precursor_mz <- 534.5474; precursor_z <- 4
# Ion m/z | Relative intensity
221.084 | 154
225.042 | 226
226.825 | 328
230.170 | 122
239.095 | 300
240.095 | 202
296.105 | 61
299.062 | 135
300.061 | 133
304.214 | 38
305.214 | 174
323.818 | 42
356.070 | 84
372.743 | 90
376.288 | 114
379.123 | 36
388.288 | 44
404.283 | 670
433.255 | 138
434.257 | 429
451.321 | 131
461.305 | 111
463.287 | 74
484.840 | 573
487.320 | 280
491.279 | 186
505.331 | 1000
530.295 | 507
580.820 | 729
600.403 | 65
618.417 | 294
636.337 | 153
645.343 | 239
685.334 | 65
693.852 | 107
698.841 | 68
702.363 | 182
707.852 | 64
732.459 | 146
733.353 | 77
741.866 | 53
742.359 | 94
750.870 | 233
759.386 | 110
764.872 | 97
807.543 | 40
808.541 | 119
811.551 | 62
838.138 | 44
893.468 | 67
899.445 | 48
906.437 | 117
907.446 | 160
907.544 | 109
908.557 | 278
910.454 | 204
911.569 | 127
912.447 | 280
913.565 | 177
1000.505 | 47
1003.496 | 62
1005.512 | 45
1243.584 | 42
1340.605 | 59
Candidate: (+304.21)-VTINNETGEEHK(+304.21)R - 99%
Molecular formula: C78[13C]14H153N23[15N]4O30; Mass error: -1.1 ppm; Protein match: histidine kinase (Bd2576, Q6MK37); Residues: 360-372; Precursor neutral mass: 2134.160 Da; Order taken from the database: G8-E10, K12-R13
Peak labels: 304.214 is y(2)++, 305.214 is intact tag, 372.743 is y(3)++, 376.288 is a(1)+, 404.283 is b(1)+, 487.320 is b(2)-H2O+, 505.331 is b(2)+, 530.295 is y(6)++, 580.820 is y(7)++, 600.403 is b(3)-H2O+, 618.417 is b(3)+, 636.337 is y(8)-H2O++, 645.343 is y(8)++, 693.852 is y(9)-NH3++, 702.363 is y(9)++, 732.459 is b(4)+, 750.870 is y(10)-NH3++, 759.386 is y(10)++

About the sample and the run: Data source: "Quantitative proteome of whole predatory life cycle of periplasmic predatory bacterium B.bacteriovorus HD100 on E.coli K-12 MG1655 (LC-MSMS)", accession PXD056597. Material from Bdellovibrio bacteriovorus HD100 was analysed. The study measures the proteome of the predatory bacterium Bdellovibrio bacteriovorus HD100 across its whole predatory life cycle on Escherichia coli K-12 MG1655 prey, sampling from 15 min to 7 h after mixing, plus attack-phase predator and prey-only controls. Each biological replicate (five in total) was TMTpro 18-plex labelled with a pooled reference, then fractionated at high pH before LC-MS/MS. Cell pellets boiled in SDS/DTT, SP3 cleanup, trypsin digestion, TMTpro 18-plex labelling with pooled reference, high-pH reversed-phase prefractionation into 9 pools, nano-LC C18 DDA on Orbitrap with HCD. The enzyme used for digestion was trypsin. Data were collected on Orbitrap Fusion Lumos.